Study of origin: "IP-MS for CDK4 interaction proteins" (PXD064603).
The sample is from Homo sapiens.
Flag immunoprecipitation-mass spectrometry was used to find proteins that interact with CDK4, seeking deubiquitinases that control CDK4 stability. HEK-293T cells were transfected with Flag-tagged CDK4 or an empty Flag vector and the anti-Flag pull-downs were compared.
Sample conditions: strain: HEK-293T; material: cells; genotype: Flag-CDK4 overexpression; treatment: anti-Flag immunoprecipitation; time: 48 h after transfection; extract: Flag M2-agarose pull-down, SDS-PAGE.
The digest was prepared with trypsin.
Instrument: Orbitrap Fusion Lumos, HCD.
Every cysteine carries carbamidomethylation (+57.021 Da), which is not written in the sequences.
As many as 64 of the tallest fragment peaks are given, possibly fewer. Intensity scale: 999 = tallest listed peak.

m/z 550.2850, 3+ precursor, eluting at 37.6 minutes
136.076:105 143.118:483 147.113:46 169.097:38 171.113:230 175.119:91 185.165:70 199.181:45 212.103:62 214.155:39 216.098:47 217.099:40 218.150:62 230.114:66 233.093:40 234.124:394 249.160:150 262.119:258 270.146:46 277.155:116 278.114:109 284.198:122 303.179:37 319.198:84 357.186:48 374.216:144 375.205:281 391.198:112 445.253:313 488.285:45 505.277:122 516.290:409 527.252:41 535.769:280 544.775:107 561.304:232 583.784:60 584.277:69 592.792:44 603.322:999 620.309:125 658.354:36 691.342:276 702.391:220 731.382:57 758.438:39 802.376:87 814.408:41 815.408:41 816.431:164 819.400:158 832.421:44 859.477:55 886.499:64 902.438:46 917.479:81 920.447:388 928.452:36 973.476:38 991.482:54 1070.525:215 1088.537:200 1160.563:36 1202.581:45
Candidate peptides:
* AVIYNPATQADWTAK [99%]
PTMs: none
Formula: C75H113N19O23
Calculated monoisotopic mass: 1647.8257 Da
Mass error: +4.5 ppm
Intensity explained: 50%
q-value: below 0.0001
Species: Homo sapiens
Precursor neutral mass: 1647.833 Da
Order taken from the database: A1-V2
Fragment ions: {"147.113": "y1", "218.150": "y2", "319.198": "y3", "505.277": "y4", "620.309": "y5", "691.342": "y6", "819.400": "y7", "920.447": "y8", "991.482": "y9", "1088.537": "y10", "544.775": "y10++", "1202.581": "y11", "171.113": "b2", "284.198": "b3", "561.304": "b5", "658.354": "b6", "802.376": "y7-NH3", "902.438": "y8-H2O", "973.476": "y9-H2O", "1070.525": "y10-H2O", "535.769": "y10-H2O++", "592.792": "y11-H2O++", "143.118": "a2", "169.097": "int(PA)", "212.103": "int(NP)", "230.114": "int(TQ)", "249.160": "int(IY-CO)", "270.146": "int(PAT)", "277.155": "int(IY)", "278.114": "int(YN)", "391.198": "int(IYN)", "136.076": "Imm-Y"}